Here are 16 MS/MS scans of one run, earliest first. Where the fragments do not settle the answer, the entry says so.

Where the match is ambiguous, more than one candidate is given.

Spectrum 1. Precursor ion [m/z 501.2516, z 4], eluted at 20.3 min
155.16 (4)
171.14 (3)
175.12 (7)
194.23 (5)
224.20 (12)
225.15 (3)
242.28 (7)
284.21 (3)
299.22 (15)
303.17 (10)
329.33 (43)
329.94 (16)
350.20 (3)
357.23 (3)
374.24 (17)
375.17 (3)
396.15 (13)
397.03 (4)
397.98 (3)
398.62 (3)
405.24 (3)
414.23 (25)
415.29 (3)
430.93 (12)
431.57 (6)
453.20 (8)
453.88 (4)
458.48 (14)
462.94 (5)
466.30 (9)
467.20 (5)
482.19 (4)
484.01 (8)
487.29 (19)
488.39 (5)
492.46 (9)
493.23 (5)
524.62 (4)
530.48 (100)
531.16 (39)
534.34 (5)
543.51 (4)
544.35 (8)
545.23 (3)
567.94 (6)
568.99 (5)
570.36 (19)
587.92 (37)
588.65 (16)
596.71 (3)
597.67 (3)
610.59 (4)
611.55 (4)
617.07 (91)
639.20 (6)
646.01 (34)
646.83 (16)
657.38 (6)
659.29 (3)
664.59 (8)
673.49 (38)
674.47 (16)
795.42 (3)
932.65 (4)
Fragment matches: y1 (175.12) | y3 (303.17) | y4 (374.24) | y5 (487.29) | y6 (544.35) | y7 (657.38) | y7²⁺ (329.33) | y13²⁺ (646.01) | y13³⁺ (430.93) | y16³⁺ (530.48) | y18³⁺ (587.92) | y19³⁺ (617.07) | b2 (155.16) | b3 (242.28) | b4 (299.22) | b5 (414.23) | b9²⁺ (405.24) | b14²⁺ (673.49) | b3-H2O (224.20) | b5-H2O (396.15) | y4 M+1 (375.17) | b5-H2O M+1 (397.03) | b5 M+1 (415.29) | y5 M+1 (488.39) | y6 M+1 (545.23)
Putative IDs: {"GPSGDP[Oxidation]GKPGERGHP[Oxidation]GLAGAR": 0.50, "GPSGDPGKP[Oxidation]GERGHP[Oxidation]GLAGAR": 0.20}

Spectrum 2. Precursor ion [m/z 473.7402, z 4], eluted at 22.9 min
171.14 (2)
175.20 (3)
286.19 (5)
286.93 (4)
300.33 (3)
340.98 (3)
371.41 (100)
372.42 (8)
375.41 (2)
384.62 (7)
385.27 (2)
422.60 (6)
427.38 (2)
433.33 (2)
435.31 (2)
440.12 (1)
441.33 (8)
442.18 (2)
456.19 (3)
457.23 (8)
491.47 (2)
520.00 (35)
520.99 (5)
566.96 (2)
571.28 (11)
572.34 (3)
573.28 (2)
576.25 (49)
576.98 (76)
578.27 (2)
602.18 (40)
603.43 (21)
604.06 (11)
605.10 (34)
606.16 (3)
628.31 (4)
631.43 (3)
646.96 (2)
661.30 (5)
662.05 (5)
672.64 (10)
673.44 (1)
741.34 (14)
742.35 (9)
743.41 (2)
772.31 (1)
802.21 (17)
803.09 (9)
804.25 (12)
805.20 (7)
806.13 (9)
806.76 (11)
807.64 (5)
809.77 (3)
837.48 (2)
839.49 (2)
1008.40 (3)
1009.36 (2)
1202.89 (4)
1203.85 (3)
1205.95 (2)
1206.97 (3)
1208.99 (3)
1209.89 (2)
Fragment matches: y1 (175.20) | y5 (571.28) | y6 (628.31) | y7 (741.34) | y12²⁺ (576.98) | y16²⁺ (804.25) | b4 (441.33) | b11²⁺ (520.00) | b12²⁺ (576.25) | b14²⁺ (661.30) | y4-NH3 (457.23) | y8-NH3 (837.48) | b4 M+1 (442.18) | y5 M+1 (572.34) | y7 M+1 (742.35)
Putative IDs: {"RGARGEP[Oxidation]GPSGLP[Oxidation]GPP[Oxidation]GER": 0.60}

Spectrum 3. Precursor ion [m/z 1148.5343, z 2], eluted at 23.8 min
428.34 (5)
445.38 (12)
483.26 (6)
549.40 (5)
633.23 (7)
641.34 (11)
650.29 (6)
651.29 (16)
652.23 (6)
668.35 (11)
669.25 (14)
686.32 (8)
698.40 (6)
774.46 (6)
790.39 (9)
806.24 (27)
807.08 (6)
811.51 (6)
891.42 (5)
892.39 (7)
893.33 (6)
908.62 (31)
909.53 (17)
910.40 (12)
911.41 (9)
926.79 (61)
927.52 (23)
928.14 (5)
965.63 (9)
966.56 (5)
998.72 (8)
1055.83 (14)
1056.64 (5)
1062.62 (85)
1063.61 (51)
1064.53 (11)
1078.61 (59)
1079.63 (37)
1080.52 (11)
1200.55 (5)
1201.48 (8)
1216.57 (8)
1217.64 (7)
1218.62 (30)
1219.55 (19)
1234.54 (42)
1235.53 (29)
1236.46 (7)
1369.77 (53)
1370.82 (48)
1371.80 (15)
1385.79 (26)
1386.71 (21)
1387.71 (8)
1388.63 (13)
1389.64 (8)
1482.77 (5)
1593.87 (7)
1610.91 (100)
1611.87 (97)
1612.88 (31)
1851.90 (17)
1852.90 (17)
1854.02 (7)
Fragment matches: y7 (641.34) | y8 (698.40) | y9 (811.51) | y10 (908.62) | y11 (965.63) | y12 (1062.62) | y15 (1369.77) | y18 (1610.91) | y18²⁺ (806.24) | y23²⁺ (998.72) | y24²⁺ (1055.83) | b8 (686.32) | b11 (927.52) | b14 (1234.54) | b16 (1388.63) | y10-NH3 (891.42) | y18-NH3 (1593.87) | b8-H2O (668.35) | b8-NH3 (669.25) | b14-H2O (1216.57) | y5 or b5 (445.38) | y21²⁺ or b21²⁺ (926.79) | b21 or y21 (1851.90) | y11 M+1 (966.56) | y12 M+1 (1063.61) | b14 M+1 (1235.53) | y15 M+1 (1370.82) | b16 M+1 (1389.64) | y18 M+1 (1611.87)
Putative IDs: {"GENGSP[Oxidation]GAP[Oxidation]GAP[Oxidation]GHPGPP[Oxidation]GPVGPSGK": 0.20, "GENGSP[Oxidation]GAP[Oxidation]GAPGHP[Oxidation]GPP[Oxidation]GPVGPSGK": 0.15}

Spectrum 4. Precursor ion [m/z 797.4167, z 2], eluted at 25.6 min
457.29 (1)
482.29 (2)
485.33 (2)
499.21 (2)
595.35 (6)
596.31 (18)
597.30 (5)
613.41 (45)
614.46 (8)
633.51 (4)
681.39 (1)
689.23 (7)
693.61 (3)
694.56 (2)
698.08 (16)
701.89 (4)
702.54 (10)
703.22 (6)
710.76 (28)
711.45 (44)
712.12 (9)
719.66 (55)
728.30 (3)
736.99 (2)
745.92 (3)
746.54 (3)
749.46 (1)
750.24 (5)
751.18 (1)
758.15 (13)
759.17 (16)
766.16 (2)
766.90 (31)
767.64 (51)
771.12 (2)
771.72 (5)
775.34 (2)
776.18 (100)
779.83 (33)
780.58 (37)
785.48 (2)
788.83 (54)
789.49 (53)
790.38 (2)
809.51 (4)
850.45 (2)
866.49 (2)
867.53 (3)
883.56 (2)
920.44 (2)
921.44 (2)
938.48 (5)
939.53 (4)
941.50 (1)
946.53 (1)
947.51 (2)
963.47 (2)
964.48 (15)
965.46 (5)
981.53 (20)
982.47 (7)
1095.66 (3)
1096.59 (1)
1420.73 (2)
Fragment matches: y5 (485.33) | y6 (613.41) | y7 (728.30) | y11 (1095.66) | y14²⁺ (711.45) | b4 (499.21) | b7 (809.51) | b8 (866.49) | b9 (981.53) | y6-H2O (595.35) | y6-NH3 (596.31) | y14-H2O²⁺ (702.54) | b9-NH3 (964.48) | parent-H2O²⁺ (788.83) | y6-NH3 M+1 (597.30) | y6 M+1 (614.46) | b9-NH3 M+1 (965.46) | b9 M+1 (982.47) | y11 M+1 (1096.59)
Putative IDs: {"[Carbamyl]-EGIRGPRGDQGPVGR": 0.85}
Modifications: carbamylation on the N-terminus | Monoisotopic mass: 1592.8131 Da | Cleavages seen: 6 of 14

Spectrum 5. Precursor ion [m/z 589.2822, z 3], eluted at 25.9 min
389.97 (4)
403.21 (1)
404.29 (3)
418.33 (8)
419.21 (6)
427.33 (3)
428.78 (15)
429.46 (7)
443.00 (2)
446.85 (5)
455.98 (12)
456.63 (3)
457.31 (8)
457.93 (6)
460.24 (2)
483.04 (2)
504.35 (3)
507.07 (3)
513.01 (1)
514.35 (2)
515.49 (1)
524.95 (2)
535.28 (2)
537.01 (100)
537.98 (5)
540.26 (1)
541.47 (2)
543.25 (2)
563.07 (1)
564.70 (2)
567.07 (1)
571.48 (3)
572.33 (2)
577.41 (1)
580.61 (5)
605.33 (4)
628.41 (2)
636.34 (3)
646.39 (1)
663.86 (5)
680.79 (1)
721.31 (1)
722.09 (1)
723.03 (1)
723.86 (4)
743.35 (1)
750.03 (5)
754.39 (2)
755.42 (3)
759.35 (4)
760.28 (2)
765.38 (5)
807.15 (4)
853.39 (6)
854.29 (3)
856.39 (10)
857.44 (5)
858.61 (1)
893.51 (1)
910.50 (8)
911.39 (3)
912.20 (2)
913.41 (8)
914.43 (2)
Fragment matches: y7 (759.35) | y8 (856.39) | y8²⁺ (428.78) | y9 (913.41) | y9²⁺ (457.31) | b8 (754.39) | b9 (853.39) | b10 (910.50) | b10²⁺ (455.98) | y7 M+1 (760.28) | b9 M+1 (854.29) | y8 M+1 (857.44) | b10 M+1 (911.39) | y9 M+1 (914.43)
Putative IDs: {"GPRGDP[Oxidation]GTVGPP[Oxidation]GPMGER": 0.35}

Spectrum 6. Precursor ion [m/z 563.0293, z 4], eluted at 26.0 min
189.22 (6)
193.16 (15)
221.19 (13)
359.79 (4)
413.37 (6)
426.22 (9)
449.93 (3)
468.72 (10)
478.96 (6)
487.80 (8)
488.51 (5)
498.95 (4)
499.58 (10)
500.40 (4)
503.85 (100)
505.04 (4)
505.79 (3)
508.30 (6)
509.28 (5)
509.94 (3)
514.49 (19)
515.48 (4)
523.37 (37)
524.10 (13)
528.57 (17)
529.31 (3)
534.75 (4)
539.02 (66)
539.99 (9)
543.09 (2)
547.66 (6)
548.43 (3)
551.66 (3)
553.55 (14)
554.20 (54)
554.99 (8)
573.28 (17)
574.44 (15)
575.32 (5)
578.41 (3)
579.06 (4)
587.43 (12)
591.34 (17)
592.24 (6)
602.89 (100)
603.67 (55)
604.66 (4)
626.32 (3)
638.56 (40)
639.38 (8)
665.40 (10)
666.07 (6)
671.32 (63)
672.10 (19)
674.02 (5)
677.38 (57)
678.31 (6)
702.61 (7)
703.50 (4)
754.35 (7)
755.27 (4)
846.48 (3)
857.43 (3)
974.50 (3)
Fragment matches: none
Putative IDs: unknown

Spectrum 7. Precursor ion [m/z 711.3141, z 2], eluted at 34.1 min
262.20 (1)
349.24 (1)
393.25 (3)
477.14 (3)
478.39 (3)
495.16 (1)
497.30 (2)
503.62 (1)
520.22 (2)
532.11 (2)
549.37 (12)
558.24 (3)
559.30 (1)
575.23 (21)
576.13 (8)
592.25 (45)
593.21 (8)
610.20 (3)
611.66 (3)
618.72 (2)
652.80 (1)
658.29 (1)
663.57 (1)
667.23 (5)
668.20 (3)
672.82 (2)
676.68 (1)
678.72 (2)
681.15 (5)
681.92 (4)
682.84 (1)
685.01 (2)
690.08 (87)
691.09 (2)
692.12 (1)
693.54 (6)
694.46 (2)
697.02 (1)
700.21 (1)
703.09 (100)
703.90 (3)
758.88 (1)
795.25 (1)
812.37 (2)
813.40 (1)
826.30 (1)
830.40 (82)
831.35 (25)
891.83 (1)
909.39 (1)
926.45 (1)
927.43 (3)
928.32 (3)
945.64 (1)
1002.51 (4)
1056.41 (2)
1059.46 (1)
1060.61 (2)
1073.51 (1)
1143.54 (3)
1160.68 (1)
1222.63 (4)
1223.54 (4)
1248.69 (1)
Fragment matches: y6 (610.20) | y7 (667.23) | y8 (830.40) | y10 (1002.51) | y12 (1222.63) | y12²⁺ (611.66) | b4 (477.14) | b5 (592.25) | y4-H2O (478.39) | y9-H2O (927.43) | b5-NH3 (575.23) | b11-NH3 (1143.54) | b5-NH3 M+1 (576.13) | b5 M+1 (593.21) | y7 M+1 (668.20) | y8 M+1 (831.35)
Putative IDs: {"[Carbamyl]-RYGGDYGGGFSSR": 0.90}
Modifications: carbamylation on the N-terminus | Monoisotopic mass: 1420.6120 Da | Cleavages seen: 6 of 12

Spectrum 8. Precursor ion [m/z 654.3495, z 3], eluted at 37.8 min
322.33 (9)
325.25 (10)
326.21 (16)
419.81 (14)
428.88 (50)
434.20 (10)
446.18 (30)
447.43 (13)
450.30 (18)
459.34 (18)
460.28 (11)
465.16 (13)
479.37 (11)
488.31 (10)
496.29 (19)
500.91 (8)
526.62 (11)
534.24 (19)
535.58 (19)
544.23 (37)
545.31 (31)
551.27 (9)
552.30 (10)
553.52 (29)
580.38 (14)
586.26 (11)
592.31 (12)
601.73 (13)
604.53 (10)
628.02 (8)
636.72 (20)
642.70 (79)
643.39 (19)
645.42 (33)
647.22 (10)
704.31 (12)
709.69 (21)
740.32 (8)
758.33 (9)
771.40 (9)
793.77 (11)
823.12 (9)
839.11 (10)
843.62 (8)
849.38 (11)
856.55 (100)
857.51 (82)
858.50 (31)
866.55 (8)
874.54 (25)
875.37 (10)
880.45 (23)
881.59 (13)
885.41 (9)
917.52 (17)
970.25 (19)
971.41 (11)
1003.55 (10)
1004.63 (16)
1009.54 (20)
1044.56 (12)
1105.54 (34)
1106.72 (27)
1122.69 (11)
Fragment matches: y4 (446.18) | y5 (545.31) | y8 (856.55) | y8²⁺ (428.88) | y9²⁺ (479.37) | y10 (1044.56) | b5 (592.31) | b8 (917.52) | b8²⁺ (459.34) | b10 (1105.54) | b10²⁺ (553.52) | b11²⁺ (601.73) | b14²⁺ (758.33) | b15²⁺ (823.12) | y12-H2O²⁺ (628.02) | b10-H2O²⁺ (544.23) | b10 M+1 (1106.72)
Putative IDs: {"YTQKAPQ[Deamidated]VSTPTLVEAAR": 0.85, "YTQ[Deamidated]KAPQVSTPTLVEAAR": 0.10}
Modifications: deamidation on Q7 | Monoisotopic mass: 1960.0266 Da | Cleavages seen: 8 of 17

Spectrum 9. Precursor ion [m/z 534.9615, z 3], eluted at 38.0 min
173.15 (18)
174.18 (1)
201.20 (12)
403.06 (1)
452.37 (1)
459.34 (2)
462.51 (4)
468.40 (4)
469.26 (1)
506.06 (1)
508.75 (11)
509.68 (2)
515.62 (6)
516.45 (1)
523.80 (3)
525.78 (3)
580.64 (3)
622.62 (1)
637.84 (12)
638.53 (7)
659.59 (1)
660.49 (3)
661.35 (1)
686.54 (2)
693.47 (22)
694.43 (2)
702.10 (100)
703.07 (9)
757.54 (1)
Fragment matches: y8²⁺ (459.34) | y9²⁺ (523.80) | y10²⁺ (580.64) | y11²⁺ (637.84) | y12²⁺ (702.10) | y12³⁺ (468.40) | b2 (201.20) | a2 (173.15)
Putative IDs: {"SLQDLQ[Deamidated]LTNNKISK": 0.75, "SLQDLQLTNN[Deamidated]KISK": 0.10, "SLQDLQLTN[Deamidated]NKISK": 0.10}

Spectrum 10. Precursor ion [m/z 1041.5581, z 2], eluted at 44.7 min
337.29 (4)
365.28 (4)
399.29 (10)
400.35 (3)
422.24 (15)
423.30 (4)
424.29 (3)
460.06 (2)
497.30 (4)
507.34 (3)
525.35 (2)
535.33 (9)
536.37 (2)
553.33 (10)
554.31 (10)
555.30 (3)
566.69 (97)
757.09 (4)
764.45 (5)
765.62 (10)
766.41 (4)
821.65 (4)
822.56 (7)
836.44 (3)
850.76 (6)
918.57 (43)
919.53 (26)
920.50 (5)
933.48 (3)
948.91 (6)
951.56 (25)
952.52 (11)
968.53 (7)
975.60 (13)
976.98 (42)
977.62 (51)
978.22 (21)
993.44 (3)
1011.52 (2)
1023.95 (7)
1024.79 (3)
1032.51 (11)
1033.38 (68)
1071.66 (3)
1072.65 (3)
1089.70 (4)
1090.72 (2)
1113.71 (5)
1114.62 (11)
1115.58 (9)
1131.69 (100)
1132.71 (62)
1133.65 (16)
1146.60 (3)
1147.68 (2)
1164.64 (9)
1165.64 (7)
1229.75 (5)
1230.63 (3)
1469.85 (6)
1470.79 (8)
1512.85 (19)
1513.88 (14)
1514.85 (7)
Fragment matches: y5 (497.30) | y6 (554.31) | y8 (764.45) | y10 (918.57) | y12 (1131.69) | y12²⁺ (566.69) | y16²⁺ (765.62) | y21²⁺ (976.98) | b6 (553.33) | b9 (836.44) | b10 (951.56) | b12 (1164.64) | y12-H2O (1113.71) | y12-NH3 (1114.62) | y13-NH3 (1229.75) | y16-NH3 (1512.85) | b4-H2O (365.28) | b5-H2O (422.24) | b6-H2O (535.33) | b10-H2O (933.48) | b12-H2O (1146.60) | a6 (525.35) | parent-H2O²⁺ (1032.51) | b5-H2O M+1 (423.30) | y6 M+1 (555.30) | y10 M+1 (919.53) | b10 M+1 (952.52) | y12-NH3 M+1 (1115.58) | y12 M+1 (1132.71) | b12 M+1 (1165.64) | y13-NH3 M+1 (1230.63) | y16-NH3 M+1 (1513.88)
Putative IDs: {"EGPVGLP[Oxidation]GIDGRPGPIGPAGPR": 0.75}

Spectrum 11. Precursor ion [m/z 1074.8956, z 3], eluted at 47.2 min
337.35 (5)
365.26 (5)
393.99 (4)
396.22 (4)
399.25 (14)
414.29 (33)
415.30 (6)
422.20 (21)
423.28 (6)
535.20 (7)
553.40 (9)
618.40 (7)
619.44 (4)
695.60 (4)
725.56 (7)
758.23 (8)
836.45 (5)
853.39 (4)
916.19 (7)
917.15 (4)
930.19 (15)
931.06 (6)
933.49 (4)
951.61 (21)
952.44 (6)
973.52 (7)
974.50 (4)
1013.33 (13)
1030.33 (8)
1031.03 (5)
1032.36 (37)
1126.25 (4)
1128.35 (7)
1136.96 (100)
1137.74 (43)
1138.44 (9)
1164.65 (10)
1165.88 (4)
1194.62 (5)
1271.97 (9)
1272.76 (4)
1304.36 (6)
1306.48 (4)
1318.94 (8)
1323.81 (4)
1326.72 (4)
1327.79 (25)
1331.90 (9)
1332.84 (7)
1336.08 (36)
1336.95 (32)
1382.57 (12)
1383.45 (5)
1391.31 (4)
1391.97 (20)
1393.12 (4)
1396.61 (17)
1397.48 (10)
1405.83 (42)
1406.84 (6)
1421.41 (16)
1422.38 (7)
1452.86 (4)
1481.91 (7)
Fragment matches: y4 (414.29) | y6 (618.40) | y10 (973.52) | y22²⁺ (1030.33) | y24²⁺ (1136.96) | y24³⁺ (758.23) | y28²⁺ (1336.08) | y32³⁺ (1013.33) | b6 (553.40) | b9 (836.45) | b10 (951.61) | b12 (1164.65) | b29²⁺ (1331.90) | y4-H2O (396.22) | b4-H2O (365.26) | b5-H2O (422.20) | b10-H2O (933.49) | y33³⁺ or b22²⁺ (1032.36) | b30-H2O²⁺ or b30-NH3²⁺ (1396.61) | y4 M+1 (415.30) | b10 M+1 (952.44) | y10 M+1 (974.50)
Putative IDs: {"EGPVGLP[Oxidation]GIDGRPGPIGPAGPRGEAGNIGFP[Oxidation]GPK": 0.35}

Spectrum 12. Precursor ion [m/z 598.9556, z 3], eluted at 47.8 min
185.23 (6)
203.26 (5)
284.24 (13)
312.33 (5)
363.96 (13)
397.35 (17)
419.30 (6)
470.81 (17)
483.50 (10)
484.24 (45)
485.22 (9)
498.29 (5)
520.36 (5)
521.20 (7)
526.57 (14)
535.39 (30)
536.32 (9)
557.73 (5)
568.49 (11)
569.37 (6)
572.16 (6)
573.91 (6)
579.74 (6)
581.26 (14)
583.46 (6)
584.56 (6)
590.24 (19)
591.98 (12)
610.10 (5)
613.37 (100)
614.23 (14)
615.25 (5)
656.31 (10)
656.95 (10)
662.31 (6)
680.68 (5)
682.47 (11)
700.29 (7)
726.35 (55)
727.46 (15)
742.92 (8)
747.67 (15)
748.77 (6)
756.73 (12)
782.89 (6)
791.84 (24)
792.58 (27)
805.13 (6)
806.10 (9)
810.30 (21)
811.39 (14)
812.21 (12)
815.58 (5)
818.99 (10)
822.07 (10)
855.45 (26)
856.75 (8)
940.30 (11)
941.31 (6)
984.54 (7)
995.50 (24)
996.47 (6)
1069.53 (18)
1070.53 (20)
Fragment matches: y2 (284.24) | y4 (484.24) | y5 (613.37) | y6 (726.35) | y6²⁺ (363.96) | y7 (855.45) | y8 (984.54) | y14²⁺ (818.99) | b6 (581.26) | b7 (682.47) | b9 (940.30) | b9²⁺ (470.81) | b10 (1069.53) | b10²⁺ (535.39) | b11²⁺ (591.98) | b12²⁺ (656.31) | b14²⁺ (756.73) | b15²⁺ (822.07) | y3 or b8-H2O²⁺ (397.35) | y4 M+1 (485.22) | y5 M+1 (614.23) | y6 M+1 (727.46) | b9 M+1 (941.31)
Putative IDs: {"ASGEHVTEEEIESLMK[Label:13C(6)]": 0.99}
Modifications: a heavy SILAC label on K16 | Monoisotopic mass: 1793.8449 Da | Cleavages seen: 10 of 15

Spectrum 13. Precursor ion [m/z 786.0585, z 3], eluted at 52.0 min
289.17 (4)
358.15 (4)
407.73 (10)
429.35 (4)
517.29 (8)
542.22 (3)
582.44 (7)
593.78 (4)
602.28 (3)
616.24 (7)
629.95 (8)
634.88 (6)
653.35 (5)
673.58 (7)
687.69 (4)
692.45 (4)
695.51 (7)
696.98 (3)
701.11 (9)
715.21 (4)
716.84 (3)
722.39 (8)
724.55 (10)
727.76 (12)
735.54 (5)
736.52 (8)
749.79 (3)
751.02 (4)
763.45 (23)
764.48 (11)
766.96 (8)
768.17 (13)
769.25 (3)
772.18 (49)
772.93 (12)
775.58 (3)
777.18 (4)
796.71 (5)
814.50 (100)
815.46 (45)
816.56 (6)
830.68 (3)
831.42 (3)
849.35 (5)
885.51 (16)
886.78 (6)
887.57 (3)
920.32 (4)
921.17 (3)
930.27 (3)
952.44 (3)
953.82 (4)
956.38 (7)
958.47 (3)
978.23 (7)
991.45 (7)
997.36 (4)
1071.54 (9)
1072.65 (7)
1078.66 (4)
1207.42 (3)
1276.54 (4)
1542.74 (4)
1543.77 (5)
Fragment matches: y4 (517.29) | y7 (814.50) | y7²⁺ (407.73) | y8 (885.51) | y10 (1071.54) | b8 (958.47) | b10²⁺ (593.78) | b12²⁺ (701.11) | b13²⁺ (736.52) | b14 (1542.74) | b14²⁺ (772.18) | b13-H2O²⁺ or b13-NH3²⁺ (727.76) | y7 M+1 (815.46) | y10 M+1 (1072.65)
Putative IDs: {"C[Carbamidomethyl]QLGDRLN[Deamidated]VEVDAAPTVDLNR": 0.60, "C[Carbamidomethyl]Q[Deamidated]LGDRLNVEVDAAPTVDLNR": 0.35}

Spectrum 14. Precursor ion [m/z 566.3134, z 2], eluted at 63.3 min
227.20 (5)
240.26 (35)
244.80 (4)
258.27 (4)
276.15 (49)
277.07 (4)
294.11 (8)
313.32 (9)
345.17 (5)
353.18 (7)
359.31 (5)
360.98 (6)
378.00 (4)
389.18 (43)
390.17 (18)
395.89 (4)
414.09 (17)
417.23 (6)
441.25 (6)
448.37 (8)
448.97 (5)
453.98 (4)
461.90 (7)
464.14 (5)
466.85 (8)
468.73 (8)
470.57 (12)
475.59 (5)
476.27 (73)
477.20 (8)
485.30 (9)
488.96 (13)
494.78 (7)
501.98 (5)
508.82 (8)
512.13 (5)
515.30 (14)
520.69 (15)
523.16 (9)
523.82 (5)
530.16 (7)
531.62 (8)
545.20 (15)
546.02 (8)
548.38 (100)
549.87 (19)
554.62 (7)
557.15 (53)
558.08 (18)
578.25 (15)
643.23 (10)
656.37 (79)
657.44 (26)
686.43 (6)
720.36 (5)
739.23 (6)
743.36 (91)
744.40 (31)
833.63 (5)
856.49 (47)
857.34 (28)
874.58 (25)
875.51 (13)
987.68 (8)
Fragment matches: y2 (276.15) | y6 (656.37) | y8 (874.58) | y9 (987.68) | b4 (476.27) | b6 (686.43) | b8 (856.49) | y9-H2O²⁺ (485.30) | b3 or y3 (389.18) | y7 or b7 (743.36) | parent-H2O²⁺ (557.15) | b4 M+1 (477.20) | y6 M+1 (657.44) | b8 M+1 (857.34) | y8 M+1 (875.51)
Putative IDs: {"[Carbamyl]-TLMSPLGITR": 0.90}
Modifications: carbamylation on the N-terminus | Monoisotopic mass: 1130.6118 Da | Cleavages seen: 5 of 9

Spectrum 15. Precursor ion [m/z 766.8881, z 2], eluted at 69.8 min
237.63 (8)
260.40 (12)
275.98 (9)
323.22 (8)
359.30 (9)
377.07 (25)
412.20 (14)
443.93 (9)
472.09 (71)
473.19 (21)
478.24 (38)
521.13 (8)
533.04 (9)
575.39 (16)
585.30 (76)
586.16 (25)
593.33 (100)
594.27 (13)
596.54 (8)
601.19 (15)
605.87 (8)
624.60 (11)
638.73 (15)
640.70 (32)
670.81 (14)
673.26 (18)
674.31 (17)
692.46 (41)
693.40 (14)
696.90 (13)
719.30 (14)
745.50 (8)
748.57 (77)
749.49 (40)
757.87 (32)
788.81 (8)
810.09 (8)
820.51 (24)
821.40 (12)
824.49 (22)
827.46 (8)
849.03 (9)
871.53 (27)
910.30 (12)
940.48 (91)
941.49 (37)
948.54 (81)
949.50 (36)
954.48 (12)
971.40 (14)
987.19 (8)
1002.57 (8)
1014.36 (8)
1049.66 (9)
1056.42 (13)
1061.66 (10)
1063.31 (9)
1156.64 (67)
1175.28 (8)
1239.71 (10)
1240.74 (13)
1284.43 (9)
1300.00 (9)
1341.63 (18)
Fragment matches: y2 (275.98) | y3 (377.07) | y4 (478.24) | y5 (593.33) | y6 (692.46) | y7 (820.51) | y8 (948.54) | y9 (1061.66) | b3 (472.09) | b4 (585.30) | b7 (940.48) | b9 (1156.64) | y5-H2O (575.39) | b6-NH3 (824.49) | b10-H2O (1239.71) | b10-NH3 (1240.74) | b11-NH3 (1341.63) | b2 or y3-H2O (359.30) | parent-H2O²⁺ (757.87) | b3 M+1 (473.19) | b4 M+1 (586.16) | y5 M+1 (594.27) | y6 M+1 (693.40) | y7 M+1 (821.40) | b7 M+1 (941.49) | y8 M+1 (949.50)
Putative IDs: {"[Carbamyl]-WELLQQVDTTTR": 0.90}
Modifications: carbamylation on the N-terminus | Monoisotopic mass: 1531.7631 Da | Cleavages seen: 8 of 11

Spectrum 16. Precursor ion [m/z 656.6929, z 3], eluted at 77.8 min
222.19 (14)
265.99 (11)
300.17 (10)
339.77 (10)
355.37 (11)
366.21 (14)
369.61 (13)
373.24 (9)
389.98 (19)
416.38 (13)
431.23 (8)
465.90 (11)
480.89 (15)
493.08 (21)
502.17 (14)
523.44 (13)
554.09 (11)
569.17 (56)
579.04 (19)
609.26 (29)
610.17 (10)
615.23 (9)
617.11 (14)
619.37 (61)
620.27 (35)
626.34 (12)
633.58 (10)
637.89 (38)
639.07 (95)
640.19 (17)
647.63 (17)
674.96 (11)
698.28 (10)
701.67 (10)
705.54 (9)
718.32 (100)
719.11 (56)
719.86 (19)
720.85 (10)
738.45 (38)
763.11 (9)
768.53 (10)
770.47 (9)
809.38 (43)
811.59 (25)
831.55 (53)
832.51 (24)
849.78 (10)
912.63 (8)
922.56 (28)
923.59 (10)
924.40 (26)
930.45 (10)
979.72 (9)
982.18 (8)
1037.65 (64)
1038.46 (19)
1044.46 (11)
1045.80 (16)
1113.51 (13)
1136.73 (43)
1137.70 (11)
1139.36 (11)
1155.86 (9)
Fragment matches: y3 (431.23) | y5 (619.37) | y6 (718.32) | y7 (831.55) | y7²⁺ (416.38) | y8 (930.45) | y8²⁺ (465.90) | y9 (1045.80) | y9²⁺ (523.44) | y15²⁺ (849.78) | b10²⁺ (569.17) | b11²⁺ (626.34) | b11-H2O²⁺ (617.11) | y7 M+1 (832.51)
Putative IDs: {"[Carbamyl]-ARPLEEALDVIVSTFHK": 0.80}

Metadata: The analysed material came from Mus musculus. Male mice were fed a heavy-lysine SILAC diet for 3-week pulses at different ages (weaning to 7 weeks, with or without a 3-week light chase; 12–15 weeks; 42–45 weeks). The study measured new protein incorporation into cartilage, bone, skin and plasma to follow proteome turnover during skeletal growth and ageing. Sample conditions: treatment: pulsed SILAC heavy lysine diet. Proteins were cut into peptides with trypsin. Frag. method: CID. Fragments were measured at unit resolution, so match them within 0.5 m/z.